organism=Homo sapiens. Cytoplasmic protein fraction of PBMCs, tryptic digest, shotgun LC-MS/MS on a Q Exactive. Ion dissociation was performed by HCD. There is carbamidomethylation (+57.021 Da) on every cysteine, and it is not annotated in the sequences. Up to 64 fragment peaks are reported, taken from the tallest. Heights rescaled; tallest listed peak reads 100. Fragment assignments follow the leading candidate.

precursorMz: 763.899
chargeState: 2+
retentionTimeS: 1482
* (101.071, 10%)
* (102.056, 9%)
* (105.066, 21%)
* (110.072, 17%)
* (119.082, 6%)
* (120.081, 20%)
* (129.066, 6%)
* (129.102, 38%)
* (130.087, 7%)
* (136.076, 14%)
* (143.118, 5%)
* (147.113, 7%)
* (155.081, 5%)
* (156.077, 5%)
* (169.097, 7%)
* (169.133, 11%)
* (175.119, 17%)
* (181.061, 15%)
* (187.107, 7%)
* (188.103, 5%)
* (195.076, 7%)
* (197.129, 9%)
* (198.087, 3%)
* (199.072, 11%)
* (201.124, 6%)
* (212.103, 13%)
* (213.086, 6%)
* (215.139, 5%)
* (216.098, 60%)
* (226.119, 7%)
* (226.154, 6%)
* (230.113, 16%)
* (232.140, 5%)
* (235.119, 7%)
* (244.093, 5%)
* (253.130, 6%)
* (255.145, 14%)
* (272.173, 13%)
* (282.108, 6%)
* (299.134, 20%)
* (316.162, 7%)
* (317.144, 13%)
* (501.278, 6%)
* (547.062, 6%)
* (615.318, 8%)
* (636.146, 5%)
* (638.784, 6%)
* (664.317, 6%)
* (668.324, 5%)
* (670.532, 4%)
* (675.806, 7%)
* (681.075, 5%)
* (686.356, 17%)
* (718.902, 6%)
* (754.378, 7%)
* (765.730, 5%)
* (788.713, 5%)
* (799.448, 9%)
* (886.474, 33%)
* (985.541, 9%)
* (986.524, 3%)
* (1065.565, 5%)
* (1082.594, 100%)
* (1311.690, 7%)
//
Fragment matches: y10 1082.594, b2 216.098, y8 886.474, b3-H2O 299.134, y1 175.119, y6 686.356, int QT 230.113, y2-NH3 255.145, int QT-H2O 212.103, b3 317.144, y2 272.173, int PV-CO 169.133, b2-NH3 199.072, imm(Q) 101.071, y7 799.448, y9 985.541, int PV 197.129, y5 615.318, int VS 187.107, y12 1311.690, int VS-H2O 169.097, int QP 226.119, int SL 201.124, y4 501.278, y10-NH3 1065.565, a2 188.103, b2-H2O 198.087
Best match: SQTQPVSLANTQPR (prob. 99%)
Modified residues: none; Formula: C63H107N21O23; Calculated monoisotopic mass: 1525.7849 Da; Cleavages seen: 11 of 13; Protein: Zyxin (ZYX, Q15942); Protein positions: 240-253; Precursor neutral mass: 1525.783 Da; Residues the ladder does not order: S1-Q2, T11-Q12